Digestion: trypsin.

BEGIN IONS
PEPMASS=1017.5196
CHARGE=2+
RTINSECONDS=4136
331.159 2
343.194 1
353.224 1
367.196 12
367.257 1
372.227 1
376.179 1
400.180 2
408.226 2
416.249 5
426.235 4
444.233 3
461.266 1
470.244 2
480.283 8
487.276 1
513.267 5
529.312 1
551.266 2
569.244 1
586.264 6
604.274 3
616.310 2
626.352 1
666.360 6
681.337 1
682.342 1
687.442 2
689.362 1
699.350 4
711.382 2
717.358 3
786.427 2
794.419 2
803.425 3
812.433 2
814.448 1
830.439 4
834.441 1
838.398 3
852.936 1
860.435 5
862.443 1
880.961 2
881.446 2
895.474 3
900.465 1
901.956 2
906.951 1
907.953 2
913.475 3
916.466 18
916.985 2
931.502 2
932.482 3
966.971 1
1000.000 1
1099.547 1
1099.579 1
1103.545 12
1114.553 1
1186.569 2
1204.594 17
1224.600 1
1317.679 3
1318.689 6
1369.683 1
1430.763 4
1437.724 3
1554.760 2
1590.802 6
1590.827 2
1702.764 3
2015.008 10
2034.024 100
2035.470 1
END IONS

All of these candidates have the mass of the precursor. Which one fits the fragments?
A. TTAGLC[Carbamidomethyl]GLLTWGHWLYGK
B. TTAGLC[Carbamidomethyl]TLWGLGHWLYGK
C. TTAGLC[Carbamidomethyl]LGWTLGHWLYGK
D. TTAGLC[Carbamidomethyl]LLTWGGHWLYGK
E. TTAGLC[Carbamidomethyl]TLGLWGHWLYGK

D, which is TTAGLC[Carbamidomethyl]LLTWGGHWLYGK. The number of matched b and y ions is 12 for A, 12 for B, 14 for C, 18 for D and 12 for E.

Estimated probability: 0.99
Fragment assignments:
ion	m/z
b4	331.159
y3	367.196
b5-18	426.235
y4	480.283
b6-18	586.264
b6	604.274
y5	666.360
a7	689.362
b7-18	699.350
b7	717.358
y6	803.425
b8-18	812.433
b8	830.439
y7	860.435
y15^2	880.961
b16-18^2	906.951
y16-17^2	907.953
b9-18	913.475
y16^2	916.466
b9	931.502
b10-18	1099.547
y9	1103.545
y10-18	1186.569
y10	1204.594
y11	1317.679
y12	1430.763
b14	1554.760
y13	1590.802
precursor	2034.024